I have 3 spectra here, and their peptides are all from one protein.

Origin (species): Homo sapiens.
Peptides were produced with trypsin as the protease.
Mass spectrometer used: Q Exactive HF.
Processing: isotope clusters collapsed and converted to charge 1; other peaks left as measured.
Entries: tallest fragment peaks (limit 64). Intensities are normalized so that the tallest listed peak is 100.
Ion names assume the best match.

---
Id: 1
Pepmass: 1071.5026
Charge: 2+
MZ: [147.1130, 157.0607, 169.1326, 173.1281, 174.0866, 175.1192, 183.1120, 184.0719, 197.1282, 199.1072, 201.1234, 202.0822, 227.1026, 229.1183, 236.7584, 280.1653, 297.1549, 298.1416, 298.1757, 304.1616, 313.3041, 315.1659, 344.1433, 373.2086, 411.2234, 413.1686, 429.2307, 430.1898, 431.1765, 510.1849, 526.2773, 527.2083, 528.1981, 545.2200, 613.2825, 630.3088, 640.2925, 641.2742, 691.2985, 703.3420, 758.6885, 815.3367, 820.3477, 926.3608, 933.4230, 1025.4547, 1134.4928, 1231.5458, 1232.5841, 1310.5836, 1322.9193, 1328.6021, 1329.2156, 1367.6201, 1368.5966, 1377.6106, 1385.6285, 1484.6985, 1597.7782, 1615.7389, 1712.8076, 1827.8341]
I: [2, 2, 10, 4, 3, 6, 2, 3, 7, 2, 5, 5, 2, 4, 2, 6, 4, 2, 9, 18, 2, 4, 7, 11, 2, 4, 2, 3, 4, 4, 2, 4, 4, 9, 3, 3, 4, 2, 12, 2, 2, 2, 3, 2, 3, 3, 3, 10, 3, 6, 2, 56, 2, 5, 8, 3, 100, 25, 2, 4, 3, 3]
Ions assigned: 175.1192 (y1 +R) | 304.1616 (y2 +E) | 691.2985 (y6) | 820.3477 (y7 +E) | 933.4230 (y8 +L) | 1134.4928 (y10 +SN) | 1231.5458 (y11 +P) | 1328.6021 (y12 +P) | 1385.6285 (y13 +G) | 1484.6985 (y14 +V) | 1597.7782 (y15 +L) | 1712.8076 (y16 +D) | 1827.8341 (y17 +D) | 202.0822 (b2 +NS) | 315.1659 (b3 +L) | 430.1898 (b4 +D) | 545.2200 (b5 +D) | 1367.6201 (y13-18) | 1368.5966 (y13-17) | 184.0719 (b2-18) | 297.1549 (b3-18) | 298.1416 (b3-17) | 413.1686 (b4-17) | 527.2083 (b5-18) | 528.1981 (b5-17) | 640.2925 (b6-18) | 641.2742 (b6-17) | 174.0866 (a2) | 173.1281 (internal SL-28) | 183.1120 (internal SL-18) | 201.1234 (internal SL) | 229.1183 (internal LD) | 344.1433 (internal LDD) | 431.1765 (internal SLDD)
Proposed peptide: NSLDDLVGPPSNLEGQSDER, probability 99%

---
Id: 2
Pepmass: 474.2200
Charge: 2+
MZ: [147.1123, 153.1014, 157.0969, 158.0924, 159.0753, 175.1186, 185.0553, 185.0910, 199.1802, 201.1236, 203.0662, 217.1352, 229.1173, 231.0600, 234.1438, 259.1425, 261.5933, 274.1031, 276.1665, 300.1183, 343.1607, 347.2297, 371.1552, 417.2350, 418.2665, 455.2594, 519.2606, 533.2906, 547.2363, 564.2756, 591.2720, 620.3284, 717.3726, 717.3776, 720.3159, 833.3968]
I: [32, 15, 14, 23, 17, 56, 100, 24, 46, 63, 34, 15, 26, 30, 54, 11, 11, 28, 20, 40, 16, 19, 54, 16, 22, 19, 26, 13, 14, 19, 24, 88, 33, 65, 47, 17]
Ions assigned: 147.1123 (y1 +K) | 234.1438 (y2 +S) | 347.2297 (y3 +L) | 418.2665 (y4 +A) | 533.2906 (y5 +D) | 620.3284 (y6 +S) | 717.3776 (y7 +P) | 231.0600 (b2 +DD) | 201.1236 (y4-17^2+) | 203.0662 (a2) | 300.1183 (a3) | 274.1031 (internal SDA) | 371.1552 (internal PSDA)
Proposed peptide: DDPSDALSK, probability 99%

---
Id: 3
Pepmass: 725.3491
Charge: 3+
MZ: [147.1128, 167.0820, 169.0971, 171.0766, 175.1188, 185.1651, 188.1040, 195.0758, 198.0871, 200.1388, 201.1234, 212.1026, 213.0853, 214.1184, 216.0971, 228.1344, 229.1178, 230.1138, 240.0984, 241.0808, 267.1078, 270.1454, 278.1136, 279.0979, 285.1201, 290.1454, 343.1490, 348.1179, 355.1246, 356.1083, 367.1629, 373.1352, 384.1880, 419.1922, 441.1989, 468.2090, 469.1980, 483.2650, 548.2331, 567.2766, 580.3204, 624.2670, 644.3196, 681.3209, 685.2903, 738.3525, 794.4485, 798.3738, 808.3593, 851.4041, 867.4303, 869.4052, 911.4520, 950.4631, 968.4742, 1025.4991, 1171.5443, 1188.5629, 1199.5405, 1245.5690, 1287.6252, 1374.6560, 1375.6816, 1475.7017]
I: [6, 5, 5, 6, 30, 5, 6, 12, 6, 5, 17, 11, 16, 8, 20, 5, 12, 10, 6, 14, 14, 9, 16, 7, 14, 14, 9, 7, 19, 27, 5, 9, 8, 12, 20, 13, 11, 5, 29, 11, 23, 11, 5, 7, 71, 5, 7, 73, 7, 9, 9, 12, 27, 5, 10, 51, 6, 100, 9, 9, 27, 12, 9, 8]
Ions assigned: 175.1188 (y1 +R) | 290.1454 (y2 +D) | 419.1922 (y3 +E) | 548.2331 (y4 +E) | 685.2903 (y5 +H) | 343.1490 (y5^2+) | 798.3738 (y6 +L) | 911.4520 (y7 +I) | 1025.4991 (y8 +N) | 1188.5629 (y9 +Y) | 1287.6252 (y10 +V) | 644.3196 (y10^2+) | 1374.6560 (y11 +S) | 1475.7017 (y12 +T) | 738.3525 (y12^2+) | 373.1352 (b3 +QED) | 1171.5443 (y9-17) | 950.4631 (y16-17^2+) | 240.0984 (b2-18) | 241.0808 (b2-17) | 355.1246 (b3-18) | 356.1083 (b3-17) | 468.2090 (b4-18) | 469.1980 (b4-17) | 567.2766 (b5-18) | 681.3209 (b6-18) | 869.4052 (b8-18) | 968.4742 (b9-18) | 1245.5690 (b11-18) | 230.1138 (a2) | 188.1040 (internal NT-28) | 198.0871 (internal NT-18) | 200.1388 (internal NI-28) | 201.1234 (internal DL-28) | 214.1184 (internal VN) | 216.0971 (internal NT) | 228.1344 (internal NI) | 229.1178 (internal DL) | 267.1078 (internal HE) | 278.1136 (internal YN)
Proposed peptide: QEDLVNTSVYNILHEEDR, probability 99%

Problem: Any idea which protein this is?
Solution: Nuclear receptor coactivator 3 (NCOA3, Q9Y6Q9).

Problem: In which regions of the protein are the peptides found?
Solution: QEDLVNTSVYNILHEEDR (149-166), DDPSDALSK (745-753), NSLDDLVGPPSNLEGQSDER (1032-1051).

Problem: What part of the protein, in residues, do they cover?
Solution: Covered: 47 of 1424 residues = 3%.